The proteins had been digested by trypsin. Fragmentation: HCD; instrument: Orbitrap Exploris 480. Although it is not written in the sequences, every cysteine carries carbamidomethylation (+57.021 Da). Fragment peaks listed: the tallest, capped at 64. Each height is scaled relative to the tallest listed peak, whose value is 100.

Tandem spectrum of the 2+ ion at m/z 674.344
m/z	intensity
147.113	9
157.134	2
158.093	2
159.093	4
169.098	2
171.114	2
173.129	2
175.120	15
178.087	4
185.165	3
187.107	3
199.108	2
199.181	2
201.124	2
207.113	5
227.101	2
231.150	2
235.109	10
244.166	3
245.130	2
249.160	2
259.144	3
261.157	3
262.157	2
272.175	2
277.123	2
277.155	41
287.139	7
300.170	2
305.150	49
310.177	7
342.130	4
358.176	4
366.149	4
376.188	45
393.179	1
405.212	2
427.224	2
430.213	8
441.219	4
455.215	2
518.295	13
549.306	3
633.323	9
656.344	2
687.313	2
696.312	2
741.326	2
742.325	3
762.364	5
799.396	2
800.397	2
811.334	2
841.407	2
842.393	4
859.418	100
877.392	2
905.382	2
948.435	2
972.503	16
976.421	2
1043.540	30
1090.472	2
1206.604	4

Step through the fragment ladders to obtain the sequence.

In neutral form, the 2+ precursor at m/z 674.344 has a mass of 1346.673 Da.

y series from the C-terminal end, starting value H2O + H+ (19.018):
y1 175.120: +156.102 = R
y3 405.212: +230.092 = a gap that fits E + T, or M + V (order open)
y4 518.295: +113.083 = L/I
y5 633.323: +115.028 = D
y6 762.364: +129.041 = E
y7 859.418: +97.054 = P
y8 972.503: +113.085 = L/I
y9 1043.540: +71.037 = A
y10 1206.604: +163.064 = Y
Difference between MH+ and the last y ion: 141.08 = V with the terminal +42.01

The b-ion series, read from the N-terminus, with a start of 1.007 (one proton):
b ion 305.150: +304.143 = an open gap
b ion 376.188: +71.038 = A

The steps fix (ac)-VYALPEDL<230.092>R, where a mass stands for residues that they leave open. Mass does not tell L from I, so L stands for either.

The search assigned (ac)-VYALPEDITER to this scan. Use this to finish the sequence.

- TE: calculated 230.090, observed 230.092
Whole peptide: calculated 1346.672 Da, measured 1346.673.

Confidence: 85%
Assignments:
* 158.093 = y1-NH3
* 175.120 = y1
* 199.108 = internal PE-CO
* 207.113 = internal YA-CO
* 227.101 = internal PE
* 235.109 = internal YA
* 277.155 = a2
* 287.139 = b2-H2O
* 305.150 = b2
* 342.130 = internal PED
* 358.176 = b3-H2O
* 376.188 = b3
* 405.212 = y3
* 430.213 = y7 2+
* 455.215 = internal LPED
* 518.295 = y4
* 633.323 = y5
* 762.364 = y6
* 841.407 = y7-H2O
* 842.393 = y7-NH3
* 859.418 = y7
* 972.503 = y8
* 1043.540 = y9
* 1206.604 = y10